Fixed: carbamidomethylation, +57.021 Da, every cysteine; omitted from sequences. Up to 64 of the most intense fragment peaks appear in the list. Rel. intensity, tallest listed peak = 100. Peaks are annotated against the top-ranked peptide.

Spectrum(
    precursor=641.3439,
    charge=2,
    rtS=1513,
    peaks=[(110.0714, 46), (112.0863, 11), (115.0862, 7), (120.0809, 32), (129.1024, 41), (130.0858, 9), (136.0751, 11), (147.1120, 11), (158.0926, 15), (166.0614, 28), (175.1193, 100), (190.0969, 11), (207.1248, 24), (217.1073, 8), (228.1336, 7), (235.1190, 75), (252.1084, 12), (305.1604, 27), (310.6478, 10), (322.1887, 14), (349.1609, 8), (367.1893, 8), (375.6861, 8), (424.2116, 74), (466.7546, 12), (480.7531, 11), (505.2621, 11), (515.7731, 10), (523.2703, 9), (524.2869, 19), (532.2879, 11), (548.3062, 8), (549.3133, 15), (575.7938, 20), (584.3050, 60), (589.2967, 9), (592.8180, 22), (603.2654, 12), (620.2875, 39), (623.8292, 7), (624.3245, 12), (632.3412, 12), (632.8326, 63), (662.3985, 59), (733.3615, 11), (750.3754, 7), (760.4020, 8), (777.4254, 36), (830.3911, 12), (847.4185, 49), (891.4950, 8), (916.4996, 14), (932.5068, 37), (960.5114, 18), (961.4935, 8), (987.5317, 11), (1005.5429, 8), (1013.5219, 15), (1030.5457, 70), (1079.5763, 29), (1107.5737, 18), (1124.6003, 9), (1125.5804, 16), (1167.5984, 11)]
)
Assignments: 110.0714 (immonium H), 112.0863 (immonium R-NH3), 120.0809 (immonium F), 158.0926 (y1-NH3), 175.1193 (y1), 207.1248 (a2), 217.1073 (b2-H2O), 228.1336 (int(IN)), 235.1190 (b2), 252.1084 (int(HN)), 305.1604 (y2-NH3), 310.6478 (b5++), 322.1887 (y2), 349.1609 (b3), 367.1893 (b6++), 424.2116 (b7++), 480.7531 (b8++), 505.2621 (b4), 515.7731 (y8-NH3++), 524.2869 (y8++), 532.2879 (y4-NH3), 549.3133 (y4), 584.3050 (y9-NH3++), 592.8180 (y9++), 603.2654 (b5-NH3), 620.2875 (b5), 632.3412 (p-H2O++), 632.8326 (p-NH3++), 662.3985 (y5), 760.4020 (y6-NH3), 777.4254 (y6), 830.3911 (b7-NH3), 847.4185 (b7), 916.4996 (y7-NH3), 1030.5457 (y8-NH3), 1079.5763 (a9), 1107.5737 (b9), 1167.5984 (y9-NH3)
ID: PHNRDINIFR
ID confidence: confident
PTMs: none | Calculated monoisotopic mass: 1280.6738 Da | Intensity explained: 75% | Observed mass: 1280.673 Da | Order not shown by the fragments: none

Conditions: Sample details: run type: standard. Fragmentation = HCD. Material: synthetic peptides.